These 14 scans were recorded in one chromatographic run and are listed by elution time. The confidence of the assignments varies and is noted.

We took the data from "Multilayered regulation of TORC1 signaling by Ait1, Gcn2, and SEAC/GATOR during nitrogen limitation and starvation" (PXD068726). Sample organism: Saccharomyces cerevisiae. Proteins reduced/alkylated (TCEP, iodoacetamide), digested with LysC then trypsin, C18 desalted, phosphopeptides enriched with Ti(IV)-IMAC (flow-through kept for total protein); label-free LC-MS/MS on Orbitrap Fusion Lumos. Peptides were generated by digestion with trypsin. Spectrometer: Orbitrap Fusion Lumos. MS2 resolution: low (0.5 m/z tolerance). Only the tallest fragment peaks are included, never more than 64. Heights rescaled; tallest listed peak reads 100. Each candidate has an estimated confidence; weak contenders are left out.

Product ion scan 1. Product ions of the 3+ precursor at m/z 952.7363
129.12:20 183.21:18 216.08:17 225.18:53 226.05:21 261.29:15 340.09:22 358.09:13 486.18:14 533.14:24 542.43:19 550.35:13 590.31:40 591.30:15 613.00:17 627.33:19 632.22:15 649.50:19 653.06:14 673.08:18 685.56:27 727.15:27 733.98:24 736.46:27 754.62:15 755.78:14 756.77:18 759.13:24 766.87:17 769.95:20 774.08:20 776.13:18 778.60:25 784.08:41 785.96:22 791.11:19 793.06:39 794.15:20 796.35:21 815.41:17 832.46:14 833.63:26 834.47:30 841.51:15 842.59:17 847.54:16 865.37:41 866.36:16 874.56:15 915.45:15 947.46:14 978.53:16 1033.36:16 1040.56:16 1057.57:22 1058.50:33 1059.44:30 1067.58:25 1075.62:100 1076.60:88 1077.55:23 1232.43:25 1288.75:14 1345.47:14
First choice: HSDS(ph)YSDNETNHTNVPISSTGGTNNK, low, 60%; or HSDSYS(ph)DNETNHTNVPISSTGGTNNK, very low, 30%; or HSDSYSDNET(ph)NHTNVPISSTGGTNNK, very low, 5%
The doubt is over which residue is modified.
Observed mass: 2855.187 Da
Annotation (first sequence):
m/z 1075.62: y11
m/z 225.18: b2
m/z 865.37: y9
m/z 784.08: y22 3+
m/z 590.31: y6
m/z 793.06: b14-H3PO4 2+
m/z 1058.50: y11-NH3
m/z 685.56: b12-H3PO4 2+
m/z 1232.43: b11-H3PO4 or b23-H2O 2+
m/z 533.14: y5
m/z 340.09: b3
m/z 1057.57: y11-H2O
m/z 129.12: y1-H2O
m/z 842.59: b15-H3PO4 2+
m/z 978.53: y10
m/z 866.36: y9 13C
m/z 261.29: y2
m/z 591.30: y6 13C
m/z 947.46: b17-H3PO4 2+
m/z 1288.75: y13
m/z 358.09: y3-NH3

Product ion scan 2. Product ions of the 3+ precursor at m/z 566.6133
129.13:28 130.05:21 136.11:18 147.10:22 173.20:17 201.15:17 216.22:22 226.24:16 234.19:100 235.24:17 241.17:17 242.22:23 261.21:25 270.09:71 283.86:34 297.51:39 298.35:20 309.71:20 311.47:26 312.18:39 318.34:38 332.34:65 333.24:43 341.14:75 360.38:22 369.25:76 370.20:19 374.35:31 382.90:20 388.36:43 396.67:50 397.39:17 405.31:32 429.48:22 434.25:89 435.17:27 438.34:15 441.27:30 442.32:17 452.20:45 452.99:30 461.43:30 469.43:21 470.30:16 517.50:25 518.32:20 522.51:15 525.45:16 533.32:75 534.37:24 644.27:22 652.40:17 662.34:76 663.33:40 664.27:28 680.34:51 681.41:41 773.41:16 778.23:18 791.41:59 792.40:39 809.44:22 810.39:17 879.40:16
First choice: RIVT(ph)NNEEEVTVSK, high, 99%
Observed mass: 1696.818 Da
Annotation:
m/z 234.19: y2
m/z 434.25: y4
m/z 662.34: y6
m/z 369.25: b3
m/z 533.32: y5
m/z 341.14: b6-H3PO4 2+ or a3
m/z 270.09: b2
m/z 791.41: y7
m/z 680.34: b6-H3PO4
m/z 396.67: y7 2+
m/z 333.24: y3
m/z 663.33: y6 13C
m/z 792.40: y7 13C
m/z 283.86: b5-H3PO4 2+
m/z 405.31: b7-H3PO4 2+
m/z 129.13: a1 or y1-H2O
m/z 435.17: y4 13C
m/z 242.22: a2
m/z 809.44: b7-H3PO4
m/z 147.10: y1
m/z 370.20: b3 13C
m/z 773.41: y7-H2O

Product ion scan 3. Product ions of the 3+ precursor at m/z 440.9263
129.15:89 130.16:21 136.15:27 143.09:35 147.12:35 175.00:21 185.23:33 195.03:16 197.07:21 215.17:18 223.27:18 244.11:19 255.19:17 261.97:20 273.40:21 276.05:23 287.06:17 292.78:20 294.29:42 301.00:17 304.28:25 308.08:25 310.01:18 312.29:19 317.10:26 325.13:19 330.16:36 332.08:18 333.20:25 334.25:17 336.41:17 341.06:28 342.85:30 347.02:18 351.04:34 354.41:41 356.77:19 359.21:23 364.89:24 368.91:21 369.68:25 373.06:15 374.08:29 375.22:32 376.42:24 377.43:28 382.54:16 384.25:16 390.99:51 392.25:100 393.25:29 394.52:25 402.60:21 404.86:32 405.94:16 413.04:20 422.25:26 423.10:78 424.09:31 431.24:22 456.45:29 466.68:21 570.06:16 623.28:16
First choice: KLGITGKDDVFK, fairly high, 90%
Observed mass: 1319.757 Da
Annotation:
m/z 129.15: y1-H2O
m/z 294.29: y2
m/z 147.12: y1
m/z 404.86: y7 2+
m/z 375.22: y3-H2O
m/z 623.28: y5

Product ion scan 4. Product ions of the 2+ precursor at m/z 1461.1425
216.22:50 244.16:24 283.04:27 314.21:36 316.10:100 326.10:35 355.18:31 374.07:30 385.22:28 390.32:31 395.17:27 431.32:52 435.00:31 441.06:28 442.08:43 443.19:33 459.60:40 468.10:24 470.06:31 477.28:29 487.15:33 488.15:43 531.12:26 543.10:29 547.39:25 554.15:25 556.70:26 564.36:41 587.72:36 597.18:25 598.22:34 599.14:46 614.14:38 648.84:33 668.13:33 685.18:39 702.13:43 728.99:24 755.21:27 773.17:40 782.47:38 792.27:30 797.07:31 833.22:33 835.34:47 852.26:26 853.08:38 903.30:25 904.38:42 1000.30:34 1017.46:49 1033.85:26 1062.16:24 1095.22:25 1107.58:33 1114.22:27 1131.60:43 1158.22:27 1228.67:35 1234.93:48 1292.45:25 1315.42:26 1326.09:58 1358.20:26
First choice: SQDQENPAFLPGTNNNSNSNNNSSNEK, fairly high, 90%
Observed mass: 2920.270 Da
Annotation:
m/z 216.22: b2
m/z 1017.46: b9
m/z 702.13: b6
m/z 564.36: y5
m/z 782.47: b7-NH3
m/z 314.21: b3-NH3
m/z 1107.58: y10
m/z 390.32: y3
m/z 792.27: y7
m/z 477.28: y4
m/z 852.26: b8-H2O
m/z 547.39: y5-NH3
m/z 1062.16: y20 2+

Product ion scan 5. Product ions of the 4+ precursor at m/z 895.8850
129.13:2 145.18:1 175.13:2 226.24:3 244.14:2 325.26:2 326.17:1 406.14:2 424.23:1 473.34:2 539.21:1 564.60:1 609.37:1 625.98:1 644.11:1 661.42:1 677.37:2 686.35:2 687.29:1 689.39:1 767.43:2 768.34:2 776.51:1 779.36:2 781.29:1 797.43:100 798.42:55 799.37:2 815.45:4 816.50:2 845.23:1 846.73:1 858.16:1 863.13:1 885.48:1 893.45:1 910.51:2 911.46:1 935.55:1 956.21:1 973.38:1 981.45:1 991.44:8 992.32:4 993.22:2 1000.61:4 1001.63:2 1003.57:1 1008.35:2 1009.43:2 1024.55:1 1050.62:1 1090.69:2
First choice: GSSDSNIKNS(ph)PGGNSVGQESELEHVPEEDDSGDK, low, 55%; or GSSDSNIKNSPGGNS(ph)VGQESELEHVPEEDDSGDK, very low, 10%; or GSSDSNIKNSPGGNSVGQES(ph)ELEHVPEEDDSGDK, very low, 5%; or GSS(ph)DSNIKNSPGGNSVGQESELEHVPEEDDSGDK, very low, 5%
The doubt is over which residue is modified.
Observed mass: 3579.511 Da
Annotation (first sequence):
m/z 991.44: y9
m/z 992.32: y9 13C
m/z 1000.61: y18 2+
m/z 129.13: y1-H2O
m/z 767.43: y21 3+
m/z 406.14: y4

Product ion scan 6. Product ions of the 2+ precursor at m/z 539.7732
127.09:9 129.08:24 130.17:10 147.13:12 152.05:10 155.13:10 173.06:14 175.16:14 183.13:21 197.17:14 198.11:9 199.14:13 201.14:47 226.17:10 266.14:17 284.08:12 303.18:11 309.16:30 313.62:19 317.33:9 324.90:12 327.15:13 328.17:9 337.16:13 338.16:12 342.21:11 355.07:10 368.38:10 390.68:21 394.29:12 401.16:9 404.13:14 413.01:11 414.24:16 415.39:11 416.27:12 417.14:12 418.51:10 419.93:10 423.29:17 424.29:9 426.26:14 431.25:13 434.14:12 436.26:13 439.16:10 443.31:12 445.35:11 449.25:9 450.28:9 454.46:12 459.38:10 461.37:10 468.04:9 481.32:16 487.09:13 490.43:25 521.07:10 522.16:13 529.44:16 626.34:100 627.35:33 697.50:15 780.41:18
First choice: EAT(ph)APLIQR, high, 99%
Observed mass: 1077.532 Da
Annotation:
m/z 626.34: y5
m/z 201.14: b2
m/z 627.35: y5 13C
m/z 183.13: b2-H2O
m/z 529.44: y4
m/z 697.50: y6
m/z 175.16: y1
m/z 173.06: a2
m/z 284.08: b3-H3PO4
m/z 416.27: y3
m/z 303.18: y2

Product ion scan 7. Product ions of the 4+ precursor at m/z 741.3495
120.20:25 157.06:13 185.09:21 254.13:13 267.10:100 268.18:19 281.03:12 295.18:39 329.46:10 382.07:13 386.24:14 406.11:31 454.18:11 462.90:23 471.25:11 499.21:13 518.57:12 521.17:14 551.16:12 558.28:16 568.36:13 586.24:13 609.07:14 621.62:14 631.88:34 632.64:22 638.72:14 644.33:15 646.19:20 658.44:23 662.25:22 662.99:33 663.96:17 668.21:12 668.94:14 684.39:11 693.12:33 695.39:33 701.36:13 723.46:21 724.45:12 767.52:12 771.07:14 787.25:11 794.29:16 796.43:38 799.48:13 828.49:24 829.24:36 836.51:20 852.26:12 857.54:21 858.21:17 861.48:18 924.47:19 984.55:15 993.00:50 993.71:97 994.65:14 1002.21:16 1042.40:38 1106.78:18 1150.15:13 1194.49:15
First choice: FFSPSSNIPTDRIAS(ph)PIQHEHDSGSR, fairly high, 95%
Observed mass: 2961.369 Da
Annotation:
m/z 267.10: a2
m/z 993.71: y17 2+
m/z 295.18: b2
m/z 796.43: y22-H3PO4 3+
m/z 1042.40: y18 2+
m/z 631.88: y11 2+
m/z 695.39: y18 3+
m/z 662.99: y17 3+
m/z 406.11: y4
m/z 120.20: imm F
m/z 658.44: y6
m/z 462.90: y8 2+
m/z 836.51: y15-H3PO4 2+
m/z 924.47: y8
m/z 1106.78: y20-H3PO4 2+
m/z 521.17: y5
m/z 771.07: y20 3+
m/z 382.07: b3
m/z 1150.15: y21-H3PO4 2+
m/z 157.06: y1-H2O
m/z 767.52: b7 or b14 2+
m/z 787.25: y7

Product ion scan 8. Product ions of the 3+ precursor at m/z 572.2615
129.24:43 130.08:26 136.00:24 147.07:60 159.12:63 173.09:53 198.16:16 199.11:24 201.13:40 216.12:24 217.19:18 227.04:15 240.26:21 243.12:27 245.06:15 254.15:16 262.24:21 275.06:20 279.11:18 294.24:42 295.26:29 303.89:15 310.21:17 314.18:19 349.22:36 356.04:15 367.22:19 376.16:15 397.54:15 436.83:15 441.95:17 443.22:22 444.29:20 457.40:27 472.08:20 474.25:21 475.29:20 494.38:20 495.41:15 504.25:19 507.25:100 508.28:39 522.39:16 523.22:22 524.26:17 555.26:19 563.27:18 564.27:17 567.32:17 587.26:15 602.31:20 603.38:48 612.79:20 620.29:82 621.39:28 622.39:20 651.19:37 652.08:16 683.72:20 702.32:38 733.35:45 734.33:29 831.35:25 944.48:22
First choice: SSTPNAES(ph)QLLSASDK, low, 50%; or SST(ph)PNAESQLLSASDK, very low, 20%; or SS(ph)TPNAESQLLSASDK, very low, 10%; or S(ph)STPNAESQLLSASDK, very low, 10%
The doubt is over which residue is modified.
Observed mass: 1713.763 Da
Annotation (first sequence):
m/z 507.25: y5
m/z 620.29: y6
m/z 147.07: y1
m/z 733.35: y7
m/z 508.28: y5 13C
m/z 349.22: y3
m/z 621.39: y6 13C
m/z 262.24: y2
m/z 683.72: b13 2+
m/z 602.31: y6-H2O
m/z 367.22: y7 2+
m/z 254.15: y5 2+
m/z 245.06: y2-NH3

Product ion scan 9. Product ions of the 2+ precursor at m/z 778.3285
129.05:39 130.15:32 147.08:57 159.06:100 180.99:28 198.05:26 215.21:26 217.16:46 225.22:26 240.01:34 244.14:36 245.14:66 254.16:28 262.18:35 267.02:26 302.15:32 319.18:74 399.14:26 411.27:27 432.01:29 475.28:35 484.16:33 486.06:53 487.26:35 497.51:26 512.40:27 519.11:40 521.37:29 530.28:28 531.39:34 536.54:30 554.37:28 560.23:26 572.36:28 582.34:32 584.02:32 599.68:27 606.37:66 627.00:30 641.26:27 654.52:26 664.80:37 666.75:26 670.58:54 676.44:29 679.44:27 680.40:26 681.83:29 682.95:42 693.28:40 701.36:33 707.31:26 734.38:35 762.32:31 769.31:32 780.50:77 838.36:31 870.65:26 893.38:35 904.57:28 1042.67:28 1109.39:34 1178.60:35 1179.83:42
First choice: M(ox)NS(ph)SFLSSSSIGDK, medium, 75%; or M(ox)NSS(ph)FLSSSSIGDK, very low, 25%
The doubt is over which residue is modified.
Observed mass: 1554.642 Da
Annotation (first sequence):
m/z 780.50: y8
m/z 319.18: y3
m/z 606.37: y6
m/z 245.14: b2-NH3 or y2-NH3
m/z 147.08: y1
m/z 693.28: y7
m/z 519.11: y5
m/z 129.05: y1-H2O
m/z 244.14: b2-H2O or y2-H2O
m/z 893.38: y9
m/z 262.18: y2 or b2
m/z 769.31: p-H2O 2+
m/z 411.27: b3-H2O

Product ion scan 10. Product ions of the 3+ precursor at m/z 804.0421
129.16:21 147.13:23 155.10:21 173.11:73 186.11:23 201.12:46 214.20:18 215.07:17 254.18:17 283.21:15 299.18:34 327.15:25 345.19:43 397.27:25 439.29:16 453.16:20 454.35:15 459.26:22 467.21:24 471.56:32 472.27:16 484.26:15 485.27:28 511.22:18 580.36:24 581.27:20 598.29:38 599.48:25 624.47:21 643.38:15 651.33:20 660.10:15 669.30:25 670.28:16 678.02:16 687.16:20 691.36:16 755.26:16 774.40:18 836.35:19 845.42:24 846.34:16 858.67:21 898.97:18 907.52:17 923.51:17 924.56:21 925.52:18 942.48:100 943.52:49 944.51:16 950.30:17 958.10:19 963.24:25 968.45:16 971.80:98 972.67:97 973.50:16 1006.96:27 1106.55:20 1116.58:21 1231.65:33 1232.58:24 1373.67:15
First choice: SGSIGT(ph)LANANIDSSPANNSNPTK, low, 45%; or SGS(ph)IGTLANANIDSSPANNSNPTK, very low, 30%; or S(ph)GSIGTLANANIDSSPANNSNPTK, very low, 25%
The doubt is over which residue is modified.
Observed mass: 2409.104 Da
Annotation (first sequence):
m/z 942.48: y9
m/z 173.11: y3 2+ or b4 2+
m/z 943.52: y9 13C
m/z 345.19: y3 or b4
m/z 598.29: b7-H3PO4
m/z 1231.65: y12
m/z 485.27: b6-H3PO4
m/z 669.30: b8-H3PO4
m/z 327.15: b4-H2O or y3-H2O
m/z 1232.58: y12 13C
m/z 845.42: y8
m/z 147.13: y1
m/z 459.26: y4
m/z 129.16: y1-H2O
m/z 1116.58: y11
m/z 774.40: y7
m/z 968.45: b11-H3PO4
m/z 691.36: b14 2+
m/z 846.34: y8 13C

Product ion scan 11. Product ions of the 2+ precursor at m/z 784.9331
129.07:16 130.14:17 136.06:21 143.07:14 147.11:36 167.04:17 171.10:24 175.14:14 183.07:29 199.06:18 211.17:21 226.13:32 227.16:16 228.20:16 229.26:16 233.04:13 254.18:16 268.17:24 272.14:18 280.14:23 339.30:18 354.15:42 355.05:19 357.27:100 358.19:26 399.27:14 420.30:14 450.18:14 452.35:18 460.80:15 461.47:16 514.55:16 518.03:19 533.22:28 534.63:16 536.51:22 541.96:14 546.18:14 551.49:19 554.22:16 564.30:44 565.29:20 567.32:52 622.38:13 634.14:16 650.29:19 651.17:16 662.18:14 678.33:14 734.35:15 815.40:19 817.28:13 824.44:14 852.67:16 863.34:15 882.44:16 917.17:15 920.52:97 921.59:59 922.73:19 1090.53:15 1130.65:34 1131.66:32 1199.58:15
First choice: VATPS(ph)IPQQPIPLK, medium, 70%; or VAT(ph)PSIPQQPIPLK, very low, 30%
The doubt is over which residue is modified.
Observed mass: 1567.852 Da
Annotation (first sequence):
m/z 357.27: y3
m/z 920.52: y8
m/z 921.59: y8 13C
m/z 567.32: y5
m/z 147.11: y1
m/z 358.19: y3 13C
m/z 171.10: b2
m/z 272.14: b3
m/z 452.35: y4-H2O
m/z 254.18: b3-H2O
m/z 129.07: y1-H2O
m/z 460.80: y8 2+
m/z 143.07: a2

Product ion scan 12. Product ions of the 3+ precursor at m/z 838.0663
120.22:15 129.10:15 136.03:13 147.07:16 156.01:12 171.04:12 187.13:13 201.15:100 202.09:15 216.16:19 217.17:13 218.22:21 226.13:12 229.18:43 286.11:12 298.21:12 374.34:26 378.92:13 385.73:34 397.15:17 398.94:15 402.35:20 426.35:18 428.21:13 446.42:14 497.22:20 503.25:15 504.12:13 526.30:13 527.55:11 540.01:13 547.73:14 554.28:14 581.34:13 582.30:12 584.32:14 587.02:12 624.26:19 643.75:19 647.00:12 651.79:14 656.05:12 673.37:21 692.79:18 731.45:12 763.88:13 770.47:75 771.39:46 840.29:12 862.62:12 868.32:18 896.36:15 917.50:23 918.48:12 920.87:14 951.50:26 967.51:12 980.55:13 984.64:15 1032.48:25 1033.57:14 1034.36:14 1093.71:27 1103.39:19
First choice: DISES(ph)PERTVSQADFPGLEGVAK, low, 60%; or DISESPERTVS(ph)QADFPGLEGVAK, very low, 20%; or DISESPERT(ph)VSQADFPGLEGVAK, very low, 15%; or DIS(ph)ESPERTVSQADFPGLEGVAK, very low, 10%
The doubt is over which residue is modified.
Observed mass: 2511.177 Da
Annotation (first sequence):
m/z 201.15: a2
m/z 770.47: y8
m/z 771.39: y8 13C
m/z 229.18: b2
m/z 385.73: y8 2+
m/z 1093.71: y21-H3PO4 2+
m/z 374.34: y4
m/z 1032.48: y10
m/z 917.50: y9
m/z 218.22: y2
m/z 673.37: y7
m/z 1103.39: y11
m/z 147.07: y1
m/z 896.36: b8-H3PO4
m/z 129.10: y1-H2O
m/z 120.22: imm F
m/z 503.25: y5
m/z 1033.57: y10 13C
m/z 918.48: y9 13C
m/z 298.21: b3-H2O

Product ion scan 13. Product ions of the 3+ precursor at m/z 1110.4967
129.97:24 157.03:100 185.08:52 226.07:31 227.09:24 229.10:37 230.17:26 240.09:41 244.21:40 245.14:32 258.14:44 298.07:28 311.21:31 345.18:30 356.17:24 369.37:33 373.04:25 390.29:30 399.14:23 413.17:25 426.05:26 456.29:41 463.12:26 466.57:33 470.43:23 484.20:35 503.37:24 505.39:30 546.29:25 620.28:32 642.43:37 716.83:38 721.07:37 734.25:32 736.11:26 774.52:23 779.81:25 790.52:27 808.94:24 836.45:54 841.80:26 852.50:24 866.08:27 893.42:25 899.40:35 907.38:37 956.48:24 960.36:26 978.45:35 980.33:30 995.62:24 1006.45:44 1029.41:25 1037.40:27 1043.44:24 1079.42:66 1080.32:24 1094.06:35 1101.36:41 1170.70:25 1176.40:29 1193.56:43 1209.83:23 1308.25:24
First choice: AIIDADS(ph)ITQHPDFQQYLNTAADTDDNEK, low, 60%; or AIIDADSIT(ph)QHPDFQQYLNTAADTDDNEK, very low, 35%
The doubt is over which residue is modified.
Observed mass: 3328.468 Da
Annotation (first sequence):
m/z 157.03: a2
m/z 1079.42: y10
m/z 836.45: y7
m/z 185.08: b2
m/z 1193.56: y11
m/z 721.07: y6
m/z 907.38: y8
m/z 978.45: y9
m/z 484.20: b5
m/z 620.28: y5
m/z 980.33: b9
m/z 390.29: y3
m/z 505.39: y4
m/z 1176.40: b20 2+ or y11-NH3
m/z 298.07: b3
m/z 790.52: y14-H2O 2+
m/z 960.36: y9-H2O
m/z 413.17: b4
m/z 1043.44: y18 2+ or y27-H2O 3+
m/z 1080.32: y10 13C

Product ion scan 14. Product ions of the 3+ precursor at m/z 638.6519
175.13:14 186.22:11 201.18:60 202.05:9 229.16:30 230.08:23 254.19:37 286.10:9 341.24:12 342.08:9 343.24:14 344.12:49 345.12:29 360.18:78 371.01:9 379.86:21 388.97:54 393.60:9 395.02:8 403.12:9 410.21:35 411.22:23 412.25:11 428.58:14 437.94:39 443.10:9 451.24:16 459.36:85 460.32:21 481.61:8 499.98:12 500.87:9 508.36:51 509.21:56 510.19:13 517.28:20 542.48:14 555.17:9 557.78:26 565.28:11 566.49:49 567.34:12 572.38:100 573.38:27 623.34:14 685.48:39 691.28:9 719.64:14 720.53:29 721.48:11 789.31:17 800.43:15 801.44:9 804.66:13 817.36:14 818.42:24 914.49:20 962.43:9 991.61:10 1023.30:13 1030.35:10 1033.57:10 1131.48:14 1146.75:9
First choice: RPSS(ph)VLS(ph)LNDLLVGQR, medium, 65%; or RPS(ph)SVLS(ph)LNDLLVGQR, very low, 30%
The doubt is over which residue is modified.
Observed mass: 1912.934 Da
Annotation (first sequence):
m/z 572.38: y5
m/z 459.36: y4
m/z 360.18: y3
m/z 509.21: b9-H3PO4 2+ or b5-H3PO4
m/z 508.36: b4
m/z 566.49: b10-H3PO4 2+
m/z 685.48: y6
m/z 254.19: b2
m/z 410.21: b4-H3PO4
m/z 720.53: b6
m/z 573.38: y5 13C
m/z 557.78: b9 2+
m/z 460.32: y4 13C
m/z 914.49: y8
m/z 789.31: b7-H3PO4
m/z 800.43: y7
m/z 343.24: y3-NH3 or y6 2+
m/z 175.13: y1
m/z 1131.48: b10-H3PO4
m/z 341.24: b3
m/z 721.48: b6 13C
m/z 801.44: y7 13C